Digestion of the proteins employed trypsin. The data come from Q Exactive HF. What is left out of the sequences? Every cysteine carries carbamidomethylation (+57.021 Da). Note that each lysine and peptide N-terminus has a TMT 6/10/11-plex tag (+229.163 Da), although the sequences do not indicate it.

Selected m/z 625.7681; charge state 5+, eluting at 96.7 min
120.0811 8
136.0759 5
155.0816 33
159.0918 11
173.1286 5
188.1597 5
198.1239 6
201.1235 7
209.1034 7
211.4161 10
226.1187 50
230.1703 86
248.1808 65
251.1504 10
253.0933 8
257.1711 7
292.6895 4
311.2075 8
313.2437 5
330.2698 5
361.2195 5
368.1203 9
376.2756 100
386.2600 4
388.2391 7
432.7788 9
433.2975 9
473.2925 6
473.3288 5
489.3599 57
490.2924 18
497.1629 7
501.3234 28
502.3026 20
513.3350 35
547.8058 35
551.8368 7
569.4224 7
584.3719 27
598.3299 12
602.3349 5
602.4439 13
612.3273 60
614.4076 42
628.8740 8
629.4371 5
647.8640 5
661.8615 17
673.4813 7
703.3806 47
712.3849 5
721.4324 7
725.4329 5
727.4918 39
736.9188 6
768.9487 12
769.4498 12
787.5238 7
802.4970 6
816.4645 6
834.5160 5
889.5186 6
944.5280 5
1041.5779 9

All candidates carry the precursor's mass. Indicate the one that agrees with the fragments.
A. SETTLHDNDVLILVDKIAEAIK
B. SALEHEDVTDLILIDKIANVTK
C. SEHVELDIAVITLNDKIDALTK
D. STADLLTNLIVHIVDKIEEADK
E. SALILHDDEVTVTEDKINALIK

Answer: E
The counts of b and y ions that match are 2 for A, 3 for B, 3 for C, 1 for D and 16 for E.

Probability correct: 0.99
Peak annotations: internal VT-CO (173.13), internal VT (201.12), intact tag (230.17), internal LH (251.15), internal HD (253.09), internal HDD (368.12), y1 (376.28), b2 (388.24), b6^2+ (432.78), internal DK (473.29), a3 (473.33), y2 (489.36), b7^2+ (490.29), internal HDDE (497.16), b3 (501.32), b8^2+ (547.81), internal EDK (602.33), y3 (602.44), b9^2+ (612.33), b4 (614.41), y7^2+ (629.44), b10^2+ (661.86), y4 (673.48), b11-H2O^2+ (703.38), b11^2+ (712.38), b5 (727.49), y5 (787.52)